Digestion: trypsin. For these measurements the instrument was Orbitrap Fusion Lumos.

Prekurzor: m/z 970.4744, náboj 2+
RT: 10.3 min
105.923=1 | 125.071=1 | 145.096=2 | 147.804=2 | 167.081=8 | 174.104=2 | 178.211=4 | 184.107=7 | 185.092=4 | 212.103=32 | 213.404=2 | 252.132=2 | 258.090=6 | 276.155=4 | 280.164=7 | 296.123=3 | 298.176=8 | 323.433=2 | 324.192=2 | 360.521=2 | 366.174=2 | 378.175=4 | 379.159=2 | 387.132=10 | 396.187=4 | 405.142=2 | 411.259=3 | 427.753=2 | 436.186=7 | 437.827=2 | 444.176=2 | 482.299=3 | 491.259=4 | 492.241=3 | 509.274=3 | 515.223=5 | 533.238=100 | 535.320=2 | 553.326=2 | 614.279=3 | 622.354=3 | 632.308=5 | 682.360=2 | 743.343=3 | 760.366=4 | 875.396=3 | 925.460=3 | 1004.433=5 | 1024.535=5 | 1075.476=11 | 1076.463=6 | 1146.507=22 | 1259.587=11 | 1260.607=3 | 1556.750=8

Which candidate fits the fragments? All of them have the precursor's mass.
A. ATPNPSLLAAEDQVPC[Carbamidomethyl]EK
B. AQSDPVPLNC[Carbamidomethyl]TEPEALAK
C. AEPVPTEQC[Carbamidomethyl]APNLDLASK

Result: A, ATPNPSLLAAEDQVPC[Carbamidomethyl]EK. The b and y ion matches total 11 for A, 0 for B and 0 for C.

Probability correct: 0.99
Peaks accounted for:
- a2, 145.096
- int(PS-H2O), 167.081
- int(PN-CO), 184.107
- int(PS), 185.092
- int(PN), 212.103
- b3-H2O, 252.132
- int(PC[Carbamidomethyl]), 258.090
- y2, 276.155
- int(PSL-H2O), 280.164
- int(PSL), 298.176
- b4-H2O, 366.174
- int(PC[Carbamidomethyl]E), 387.132
- int(PNPS), 396.187
- int(PSLL), 411.259
- y3, 436.186
- int(PSLLA), 482.299
- int(PNPSL), 509.274
- y4-H2O, 515.223
- y4, 533.238
- int(PNPSLL), 622.354
- y5, 632.308
- y6-NH3, 743.343
- y6, 760.366
- y7, 875.396
- y8, 1004.433
- y9, 1075.476
- y10, 1146.507
- y11, 1259.587
- y14, 1556.750